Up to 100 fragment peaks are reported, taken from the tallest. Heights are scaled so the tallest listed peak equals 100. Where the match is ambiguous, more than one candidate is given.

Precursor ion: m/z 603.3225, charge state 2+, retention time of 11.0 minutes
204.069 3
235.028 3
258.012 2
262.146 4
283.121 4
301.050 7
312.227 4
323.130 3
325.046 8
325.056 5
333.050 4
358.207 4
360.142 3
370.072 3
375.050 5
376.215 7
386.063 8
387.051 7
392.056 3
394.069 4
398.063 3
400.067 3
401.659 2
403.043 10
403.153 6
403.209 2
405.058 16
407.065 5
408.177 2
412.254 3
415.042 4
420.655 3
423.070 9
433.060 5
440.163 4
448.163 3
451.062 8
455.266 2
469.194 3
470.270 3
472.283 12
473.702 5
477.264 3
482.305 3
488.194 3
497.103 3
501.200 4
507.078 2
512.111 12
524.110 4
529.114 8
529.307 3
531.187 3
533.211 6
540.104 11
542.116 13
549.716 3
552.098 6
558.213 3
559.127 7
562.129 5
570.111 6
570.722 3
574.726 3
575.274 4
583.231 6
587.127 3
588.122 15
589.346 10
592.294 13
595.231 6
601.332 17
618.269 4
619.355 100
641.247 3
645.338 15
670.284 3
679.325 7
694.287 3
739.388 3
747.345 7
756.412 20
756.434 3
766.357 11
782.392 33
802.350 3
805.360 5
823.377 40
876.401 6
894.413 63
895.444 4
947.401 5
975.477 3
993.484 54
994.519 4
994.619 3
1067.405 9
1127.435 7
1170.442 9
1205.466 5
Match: VIVAGSSDTTQK
Chance of being right: 99%
PTMs: none | Formula: C50H88N14O20 | Calculated mass: 1204.6299 Da | Bond coverage: 8 of 11 | Neutral mass: 1204.630 Da
Annotation: 894.413 is y9, 993.484 is y10, 823.377 is y8, 592.294 is y5, 766.357 is y7, 679.325 is y6, 376.215 is y3, 876.401 is y9-H2O, 805.360 is y8-H2O, 358.207 is y3-H2O, 312.227 is b3, 477.264 is y4, 975.477 is y10-H2O

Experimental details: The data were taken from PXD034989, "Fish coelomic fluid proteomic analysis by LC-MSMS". Proteins were proteolysed with trypsin. Spectra were acquired on timsTOF Pro.